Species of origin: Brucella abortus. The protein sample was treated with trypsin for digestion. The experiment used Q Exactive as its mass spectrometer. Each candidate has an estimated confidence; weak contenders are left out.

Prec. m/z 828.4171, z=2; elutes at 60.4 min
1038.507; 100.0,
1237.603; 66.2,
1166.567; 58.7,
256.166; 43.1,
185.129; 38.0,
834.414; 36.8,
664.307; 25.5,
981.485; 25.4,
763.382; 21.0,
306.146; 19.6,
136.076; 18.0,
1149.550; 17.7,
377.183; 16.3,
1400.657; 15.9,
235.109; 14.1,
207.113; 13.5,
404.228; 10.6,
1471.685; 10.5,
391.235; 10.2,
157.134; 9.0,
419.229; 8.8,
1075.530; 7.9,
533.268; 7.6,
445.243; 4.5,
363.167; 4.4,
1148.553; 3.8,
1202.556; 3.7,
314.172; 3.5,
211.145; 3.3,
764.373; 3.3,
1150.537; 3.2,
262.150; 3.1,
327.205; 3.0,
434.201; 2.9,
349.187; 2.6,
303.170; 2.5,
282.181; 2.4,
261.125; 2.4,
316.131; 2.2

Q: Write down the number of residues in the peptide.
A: Its length is 16 residues.

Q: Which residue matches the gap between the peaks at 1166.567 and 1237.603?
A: Observed difference: 71.036. Matching residue: alanine (A). Residue mass: 71.037.

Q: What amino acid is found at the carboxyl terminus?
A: Arginine [R].

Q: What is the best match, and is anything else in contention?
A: IAAYAQGFAVMEAASR - 99%

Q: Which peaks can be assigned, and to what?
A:
262.150 → y_2
404.228 → y_4
533.268 → y_5
664.307 → y_6
763.382 → y_7
834.414 → y_8
981.485 → y_9
1038.507 → y_10
1166.567 → y_11
1237.603 → y_12
1400.657 → y_13
185.129 → b_2
256.166 → b_3
419.229 → b_4
1148.553 → y_11-18
1149.550 → y_11-17
157.134 → a_2
391.235 → a_4
207.113 → internal-AY-28
235.109 → internal-AY
306.146 → internal-AAY
363.167 → internal-YAQ
377.183 → internal-AAYA
434.201 → internal-AYAQ
136.076 → imm(Y)

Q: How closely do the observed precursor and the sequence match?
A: Theoretical m/z 828.4141; mass error +3.6 ppm.

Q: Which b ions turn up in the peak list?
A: b2, b3 and b4.

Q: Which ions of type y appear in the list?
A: y2, y4, y5, y6, y7, y8, y9, y10, y11, y12 and y13.